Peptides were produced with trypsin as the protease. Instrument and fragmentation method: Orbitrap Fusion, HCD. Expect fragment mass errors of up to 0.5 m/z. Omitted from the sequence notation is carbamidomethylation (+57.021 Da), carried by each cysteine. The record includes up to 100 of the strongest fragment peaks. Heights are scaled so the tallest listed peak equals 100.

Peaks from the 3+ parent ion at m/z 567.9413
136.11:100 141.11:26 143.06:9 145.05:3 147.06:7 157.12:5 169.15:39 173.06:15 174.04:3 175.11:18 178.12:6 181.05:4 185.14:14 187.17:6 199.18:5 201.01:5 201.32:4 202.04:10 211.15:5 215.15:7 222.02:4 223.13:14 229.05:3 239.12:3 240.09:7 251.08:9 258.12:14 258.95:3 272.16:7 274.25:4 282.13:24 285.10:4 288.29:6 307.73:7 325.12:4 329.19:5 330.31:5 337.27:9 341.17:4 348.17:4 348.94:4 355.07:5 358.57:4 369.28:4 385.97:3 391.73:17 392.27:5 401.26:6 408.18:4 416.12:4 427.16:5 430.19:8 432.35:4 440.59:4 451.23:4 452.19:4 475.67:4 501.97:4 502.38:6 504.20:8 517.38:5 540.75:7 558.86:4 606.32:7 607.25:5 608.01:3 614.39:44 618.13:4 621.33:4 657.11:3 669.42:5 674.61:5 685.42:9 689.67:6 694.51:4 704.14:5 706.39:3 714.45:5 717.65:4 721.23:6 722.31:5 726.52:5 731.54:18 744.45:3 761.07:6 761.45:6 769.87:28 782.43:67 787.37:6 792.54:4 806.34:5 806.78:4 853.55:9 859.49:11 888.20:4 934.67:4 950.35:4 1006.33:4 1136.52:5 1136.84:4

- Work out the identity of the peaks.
  136.11 = imm(Y), 175.11 = y1, 223.13 = a2, 251.08 = b2, 288.29 = y2, 337.27 = a3, 401.26 = y3, 502.38 = y4, 731.54 = y6, 769.87 = y13^2, 859.49 = y7, 1136.52 = y9

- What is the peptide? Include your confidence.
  {"YSNNSNYKNDTIIR": "99%"}

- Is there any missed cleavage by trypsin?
  1 missed, following K8.

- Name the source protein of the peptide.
  Mago nashi (AB1Y20_011904, A0AB34IJQ3), residues 35 to 48.

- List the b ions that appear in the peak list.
  b2.

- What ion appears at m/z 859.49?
  The peak at m/z 859.49 is assigned to y7, which represents the last 7 residues (KNDTIIR), charge 1+.